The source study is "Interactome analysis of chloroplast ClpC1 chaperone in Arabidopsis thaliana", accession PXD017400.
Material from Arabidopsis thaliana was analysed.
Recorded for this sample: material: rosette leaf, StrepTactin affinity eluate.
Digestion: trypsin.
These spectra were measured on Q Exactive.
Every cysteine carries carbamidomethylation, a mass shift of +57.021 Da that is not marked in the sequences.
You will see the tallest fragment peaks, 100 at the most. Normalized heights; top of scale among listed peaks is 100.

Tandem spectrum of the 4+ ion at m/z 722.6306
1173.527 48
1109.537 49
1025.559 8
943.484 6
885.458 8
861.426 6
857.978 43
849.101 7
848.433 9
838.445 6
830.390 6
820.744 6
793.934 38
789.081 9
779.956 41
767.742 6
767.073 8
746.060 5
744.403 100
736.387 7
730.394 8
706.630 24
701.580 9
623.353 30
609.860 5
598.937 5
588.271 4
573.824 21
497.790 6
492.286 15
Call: SRRDILLEYVQNVKPEFM[+15.9949]EMFVK
Confidence: 0.55
Alternative assignments: SRRDILLEYVQNVKPEFMEM[+15.9949]FVK [0.35]
Peak labels for the first candidate:
m/z 744.403: b12^2+
m/z 1109.537: y9-64
m/z 1173.527: y9
m/z 857.978: b14^2+
m/z 793.934: b13^2+
m/z 623.353: b10^2+
m/z 706.630: prec-64^4+
m/z 573.824: b9^2+
m/z 492.286: b8^2+